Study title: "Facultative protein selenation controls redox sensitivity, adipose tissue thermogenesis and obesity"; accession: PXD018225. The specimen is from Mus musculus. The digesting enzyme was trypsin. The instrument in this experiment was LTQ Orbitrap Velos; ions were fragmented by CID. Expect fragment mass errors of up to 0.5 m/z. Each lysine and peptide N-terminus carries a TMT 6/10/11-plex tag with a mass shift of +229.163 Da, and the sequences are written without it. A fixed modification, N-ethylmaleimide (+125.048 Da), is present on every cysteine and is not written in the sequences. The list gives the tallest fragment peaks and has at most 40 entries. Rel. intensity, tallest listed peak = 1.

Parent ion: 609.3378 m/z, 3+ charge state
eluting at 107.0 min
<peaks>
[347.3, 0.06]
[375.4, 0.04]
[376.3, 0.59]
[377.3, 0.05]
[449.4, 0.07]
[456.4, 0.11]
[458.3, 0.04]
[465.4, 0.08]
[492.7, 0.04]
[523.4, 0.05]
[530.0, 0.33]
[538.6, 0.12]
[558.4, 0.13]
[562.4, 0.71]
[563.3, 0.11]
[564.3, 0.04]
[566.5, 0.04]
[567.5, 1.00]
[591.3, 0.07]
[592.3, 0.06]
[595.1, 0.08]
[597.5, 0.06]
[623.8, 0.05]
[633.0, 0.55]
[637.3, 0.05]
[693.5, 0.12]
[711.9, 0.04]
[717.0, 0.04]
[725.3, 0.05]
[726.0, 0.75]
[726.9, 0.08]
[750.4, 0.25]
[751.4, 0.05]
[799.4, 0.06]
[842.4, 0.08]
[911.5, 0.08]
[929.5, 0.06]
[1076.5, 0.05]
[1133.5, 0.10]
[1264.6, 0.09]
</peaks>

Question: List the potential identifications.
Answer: IDPSSLSFGMWK
Confidence: 99%

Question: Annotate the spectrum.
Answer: 347.3 is y3++, 376.3 is y1, 377.3 is y1 iso1, 449.4 is y5++, 456.4 is b7-H2O++, 458.3 is b2, 465.4 is b7++, 492.7 is y6++, 530.0 is b8-H2O++, 538.6 is b8++, 558.4 is b9-H2O++, 562.4 is y2, 563.3 is y2 iso1, 567.5 is b9++, 623.8 is b10-H2O++, 633.0 is b10++, 693.5 is y3, 717.0 is b11-H2O++, 726.0 is b11++, 750.4 is y4, 751.4 is y4 iso1, 842.4 is b6, 911.5 is b7-H2O, 929.5 is b7, 1076.5 is b8, 1133.5 is b9, 1264.6 is b10

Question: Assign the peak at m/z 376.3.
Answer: That peak, m/z 376.3, is y1: the last residue (K), charge 1+.

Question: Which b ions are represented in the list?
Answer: b2, b6, b7, b8, b9, b10 and b11.